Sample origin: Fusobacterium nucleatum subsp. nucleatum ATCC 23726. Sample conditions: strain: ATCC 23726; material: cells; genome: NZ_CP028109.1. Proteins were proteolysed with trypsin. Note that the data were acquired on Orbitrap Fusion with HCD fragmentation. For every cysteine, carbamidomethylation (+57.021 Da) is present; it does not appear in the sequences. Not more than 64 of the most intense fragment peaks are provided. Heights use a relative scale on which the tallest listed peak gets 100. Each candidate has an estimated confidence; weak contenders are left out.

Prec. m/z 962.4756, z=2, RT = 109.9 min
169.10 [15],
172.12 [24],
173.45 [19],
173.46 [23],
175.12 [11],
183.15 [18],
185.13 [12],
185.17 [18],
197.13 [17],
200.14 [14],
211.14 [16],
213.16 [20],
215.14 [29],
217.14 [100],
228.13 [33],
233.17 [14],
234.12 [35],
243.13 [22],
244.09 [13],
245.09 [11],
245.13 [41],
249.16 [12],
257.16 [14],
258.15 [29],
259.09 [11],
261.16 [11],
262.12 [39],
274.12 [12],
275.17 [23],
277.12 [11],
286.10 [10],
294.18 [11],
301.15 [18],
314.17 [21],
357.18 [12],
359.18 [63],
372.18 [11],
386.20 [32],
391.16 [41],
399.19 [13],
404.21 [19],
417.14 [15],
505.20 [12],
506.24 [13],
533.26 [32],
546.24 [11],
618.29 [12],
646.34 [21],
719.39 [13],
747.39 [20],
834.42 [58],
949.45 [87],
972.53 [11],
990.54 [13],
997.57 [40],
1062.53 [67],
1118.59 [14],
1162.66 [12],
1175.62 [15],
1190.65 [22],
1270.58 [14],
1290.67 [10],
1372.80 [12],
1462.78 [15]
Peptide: MINFENILN[Deamidated]STLEEQK
Assignment confidence: 0.99
Not ruled out: n/a
Chemical formula: C83H134N20O30S; Monoisotopic mass: 1922.9295 Da; Intensity explained: 64%; Bonds covered: 12 of 15; Protein: Pseudaminic acid synthase (pseI, D5RFF8); Species: Fusobacterium nucleatum; Measured neutral mass: 1922.937 Da; Order taken from the database: M1-I2, E5-N6, Q15-K16
Explained peaks: internal TL-H2O 197.13 | internal IN-CO 200.14 | internal TL 215.14 | a2 217.14 | internal IN 228.13 | internal NF-CO 234.12 | internal LE 243.13 | internal EN 244.09 | b2 245.13 | y2-H2O 257.16 | y2-NH3 258.15 | internal EE 259.09 | internal NF 262.12 | y2 275.17 | internal FE 277.12 | internal ENI 357.18 | b3 359.18 | internal LEE 372.18 | y3-H2O 386.20 | internal NFE 391.16 | y3 404.21 | internal NFEN 505.20 | b4 506.24 | y4 533.26 | y5 646.34 | y6 747.39 | y7 834.42 | y8 949.45 | y9 1062.53 | y10 1175.62